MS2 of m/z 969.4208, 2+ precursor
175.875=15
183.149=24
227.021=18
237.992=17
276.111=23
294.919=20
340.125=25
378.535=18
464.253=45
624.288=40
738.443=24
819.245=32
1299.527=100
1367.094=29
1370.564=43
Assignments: 464.253 y_4, 624.288 y_5, 1299.527 y_11, 1370.564 y_12, 340.125 b_3-H2O
Proposed peptide: ENNPLAGC[Carbamidomethyl]C[Carbamidomethyl]AQVC[Carbamidomethyl]PYGK (high, 90%)
PTMs: carbamidomethylation on C8, carbamidomethylation on C9 and carbamidomethylation on C13
Formula: C79H124N24O27S3
Cleavages seen: 4 of 16
Source protein: dihydrouracil dehydrogenase (NAD(+)) (ANACAC_02953, B0MHJ1)
Location: 68-84
Protein's organism: Anaerostipes caccae
Order not shown by the fragments: E1-L5, G7-V12, P14-K17

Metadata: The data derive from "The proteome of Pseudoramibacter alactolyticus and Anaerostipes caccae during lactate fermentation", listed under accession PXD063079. The study's record names Anaerostipes caccae and Pseudoramibacter alactolyticus. The sample: material: cells; time: mid-exponential phase. enzyme=trypsin. Data were collected with HCD fragmentation on Q Exactive.